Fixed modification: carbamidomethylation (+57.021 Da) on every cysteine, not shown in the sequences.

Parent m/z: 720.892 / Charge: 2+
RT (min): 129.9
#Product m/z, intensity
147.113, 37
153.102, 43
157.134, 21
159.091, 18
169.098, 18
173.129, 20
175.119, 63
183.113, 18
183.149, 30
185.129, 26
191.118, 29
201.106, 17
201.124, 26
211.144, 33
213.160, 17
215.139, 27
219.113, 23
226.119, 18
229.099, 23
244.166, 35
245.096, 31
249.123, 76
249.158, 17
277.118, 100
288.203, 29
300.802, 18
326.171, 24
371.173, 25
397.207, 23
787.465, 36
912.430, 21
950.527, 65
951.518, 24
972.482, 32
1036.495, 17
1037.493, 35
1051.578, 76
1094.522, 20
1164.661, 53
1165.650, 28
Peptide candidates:
#1 FELTYEELLKR, 99%
Mods: none
Chemical formula: C67H105N15O20
Intensity explained: 36%
Backbone bonds with an ion: 5 of 10
Protein's organism: Rattus norvegicus
Order not fixed by the main ion series: F1-E2, E6-K10
What each peak is: 175.119 y1 | 787.465 y6 | 950.527 y7 | 1051.578 y8 | 1164.661 y9 | 277.118 b2 | 249.123 a2

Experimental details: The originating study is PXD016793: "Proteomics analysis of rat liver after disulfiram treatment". The sample material stems from Rattus norvegicus. Experimental condition: strain: Sprague-Dawley; material: liver; treatment: disulfiram; dose: 100 mg/kg body weight; medium: standard diet; time: 12 weeks. The enzyme used for digestion was trypsin. Instrument and fragmentation method: Q Exactive, HCD.